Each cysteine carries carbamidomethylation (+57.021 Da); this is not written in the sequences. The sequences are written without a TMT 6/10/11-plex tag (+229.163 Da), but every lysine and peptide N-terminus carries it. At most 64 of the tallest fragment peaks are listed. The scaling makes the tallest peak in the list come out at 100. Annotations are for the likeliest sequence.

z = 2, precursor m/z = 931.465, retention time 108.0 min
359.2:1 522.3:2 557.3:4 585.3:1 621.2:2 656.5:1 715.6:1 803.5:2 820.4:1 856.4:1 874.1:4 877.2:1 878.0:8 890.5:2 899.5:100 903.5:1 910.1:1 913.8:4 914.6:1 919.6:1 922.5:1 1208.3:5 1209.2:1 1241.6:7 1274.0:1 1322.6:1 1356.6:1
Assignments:
1241.6: y11
621.2: b3 +M(ox)ED
Plausible peptides:
- M(ox)EDASAYLTLPSYR, probability 90%
PTMs: oxidation on M1; Chemical formula: C79[13C]4H129N18[15N]O27S; Theoretical neutral mass: 1860.9131 Da; Intensity explained: 6%; Backbone bonds with an ion: 1 of 13; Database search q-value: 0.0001; Source protein: Dedicator of cytokinesis protein 2 (DOCK2, Q92608); Position in protein: 559-572

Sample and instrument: Taxonomy: Homo sapiens. For digestion, trypsin was used. MS instrument: Orbitrap Fusion Lumos | fragmentation: CID. Low-resolution MS/MS; allow 0.5 m/z on fragment masses.